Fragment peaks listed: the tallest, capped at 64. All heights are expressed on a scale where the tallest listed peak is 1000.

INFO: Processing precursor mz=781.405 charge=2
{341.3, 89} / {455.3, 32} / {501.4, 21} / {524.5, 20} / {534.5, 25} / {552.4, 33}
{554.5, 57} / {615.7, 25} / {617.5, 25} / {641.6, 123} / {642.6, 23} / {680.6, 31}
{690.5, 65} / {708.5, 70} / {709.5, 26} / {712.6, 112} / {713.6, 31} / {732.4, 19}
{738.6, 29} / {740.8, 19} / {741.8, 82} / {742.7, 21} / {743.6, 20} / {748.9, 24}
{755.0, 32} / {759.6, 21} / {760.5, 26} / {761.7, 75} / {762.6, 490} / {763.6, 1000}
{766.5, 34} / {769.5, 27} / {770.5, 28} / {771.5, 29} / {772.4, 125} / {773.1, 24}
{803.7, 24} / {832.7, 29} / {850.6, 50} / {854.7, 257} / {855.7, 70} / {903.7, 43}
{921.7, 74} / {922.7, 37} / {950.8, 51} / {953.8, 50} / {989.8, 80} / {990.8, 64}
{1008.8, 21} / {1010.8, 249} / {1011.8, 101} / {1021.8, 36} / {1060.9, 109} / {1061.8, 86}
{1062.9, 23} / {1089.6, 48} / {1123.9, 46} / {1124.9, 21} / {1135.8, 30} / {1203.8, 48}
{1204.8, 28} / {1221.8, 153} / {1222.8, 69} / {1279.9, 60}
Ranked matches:
1. MGSYLGVAAASVNPPK	99%
Calculated mass: 1560.7970 Da | Share of listed intensity explained: 45% | Bonds covered: 9 of 15 | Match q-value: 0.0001
Ions assigned: y9 = 854.7; y11 = 1010.8; b13 = 1221.8; parent-H2O++ = 772.4; y6 = 641.6; y7 = 712.6; y11 isotope = 1011.8; y3 = 341.3; b10 = 921.7; b7 = 708.5; y9 isotope = 855.7; b13 isotope = 1222.8; b7-H2O = 690.5; y5 = 554.5; y10 = 953.8; b9 = 850.6; b12-H2O = 1089.6; b13-H2O = 1203.8; y12 = 1123.9; b10-H2O = 903.7; b10 isotope = 922.7; y8-NH3 = 766.5; b5 = 552.4; y4 = 455.3; y7 isotope = 713.6; b7 isotope = 709.5; b5-H2O = 534.5; y6 isotope = 642.6; y12 isotope = 1124.9; b11 = 1008.8; a5 = 524.5

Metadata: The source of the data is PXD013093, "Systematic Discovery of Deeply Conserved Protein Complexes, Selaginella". The sample originates from Selaginella moellendorffii. Sample details: run type: fraction series; material: green tissue; extract: native protein extract, size exclusion chromatography; fraction: SEC fraction 20. The enzyme used for digestion was trypsin. Run on Orbitrap Fusion Lumos. Expect fragment mass errors of up to 0.5 m/z.